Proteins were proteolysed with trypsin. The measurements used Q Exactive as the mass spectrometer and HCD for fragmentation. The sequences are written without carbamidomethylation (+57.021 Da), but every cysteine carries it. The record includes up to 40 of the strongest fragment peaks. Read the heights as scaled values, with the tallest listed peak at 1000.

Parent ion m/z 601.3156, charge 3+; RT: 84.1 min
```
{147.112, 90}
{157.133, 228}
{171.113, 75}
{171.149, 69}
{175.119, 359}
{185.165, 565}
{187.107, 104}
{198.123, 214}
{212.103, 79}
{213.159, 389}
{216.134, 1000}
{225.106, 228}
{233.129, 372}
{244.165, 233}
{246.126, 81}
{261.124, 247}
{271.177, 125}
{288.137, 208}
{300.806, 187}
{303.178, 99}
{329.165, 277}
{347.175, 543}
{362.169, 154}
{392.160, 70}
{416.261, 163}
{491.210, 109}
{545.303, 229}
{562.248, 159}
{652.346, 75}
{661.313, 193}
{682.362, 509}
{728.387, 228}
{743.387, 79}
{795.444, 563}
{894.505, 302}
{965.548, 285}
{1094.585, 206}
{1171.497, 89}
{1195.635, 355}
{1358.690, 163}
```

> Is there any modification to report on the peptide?
Negative.

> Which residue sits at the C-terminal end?
Arginine, symbol R.

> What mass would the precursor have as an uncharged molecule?
Mass (neutral) 1800.925 Da, computed as (m/z − 1.00728) × 3.

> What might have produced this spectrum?
SKMPYTEAVIHEIQR (prob. 0.99)

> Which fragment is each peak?
171.11 is int(AV), 175.12 is y1, 185.17 is int(VI-CO), 198.12 is b2-H2O, 213.16 is int(VI), 216.13 is b2, 233.13 is int(PY-CO), 261.12 is int(PY), 303.18 is y2, 329.17 is b3-H2O, 347.18 is b3, 362.17 is int(PYT), 392.16 is int(MPY), 416.26 is y3, 491.21 is int(PYTE), 545.30 is y4, 562.25 is int(PYTEA), 661.31 is int(PYTEAV), 682.36 is y5, 728.39 is y12^2, 795.44 is y6, 894.51 is y7, 965.55 is y8, 1094.59 is y9, 1195.64 is y10, 1358.69 is y11